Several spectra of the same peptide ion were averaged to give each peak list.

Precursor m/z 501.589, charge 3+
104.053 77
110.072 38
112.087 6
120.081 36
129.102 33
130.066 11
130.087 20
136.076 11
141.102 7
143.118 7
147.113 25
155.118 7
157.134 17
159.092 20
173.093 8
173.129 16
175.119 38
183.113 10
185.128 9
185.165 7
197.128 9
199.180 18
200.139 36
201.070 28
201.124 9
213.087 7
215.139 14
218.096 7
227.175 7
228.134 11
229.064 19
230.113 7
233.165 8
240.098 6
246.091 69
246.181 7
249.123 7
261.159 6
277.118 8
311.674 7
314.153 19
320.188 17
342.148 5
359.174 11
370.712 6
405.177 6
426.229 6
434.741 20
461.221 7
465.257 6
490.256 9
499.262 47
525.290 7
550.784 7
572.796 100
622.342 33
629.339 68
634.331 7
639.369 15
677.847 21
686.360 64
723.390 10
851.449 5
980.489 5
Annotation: 175.119 y1 +R | 639.369 y5 | 320.188 y5++ | 370.712 y6++ +T | 434.741 y7++ +Q | 499.262 y8++ +E | 572.796 y9++ +F | 629.339 y10++ +I | 686.360 y11++ +N | 246.091 b2 +MN | 359.174 b3 +I | 525.290 y4-NH3 | 622.342 y5-NH3 | 311.674 y5-NH3++ | 723.390 y6-NH3 | 851.449 y7-NH3 | 426.229 y7-NH3++ | 980.489 y8-NH3 | 490.256 y8-H2O++ | 677.847 y11-NH3++ | 229.064 b2-NH3 | 342.148 b3-NH3 | 218.096 a2 | 200.139 NI-CO internal | 228.134 NI internal | 230.113 QT internal | 233.165 IF-CO internal | 249.123 FE-CO internal | 261.159 IF internal | 277.118 FE internal | 405.177 FEQ internal | 465.257 PPNR internal | 104.053 imm. M | 112.087 imm. R-NH3 | 120.081 imm. F
Top candidate: MNIFEQTPPNRR (99%)
PTMs: none
Explained intensity: 67%
Backbone bonds with an ion: 8 of 11

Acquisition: Sample species: Escherichia coli. Acquired with HCD fragmentation.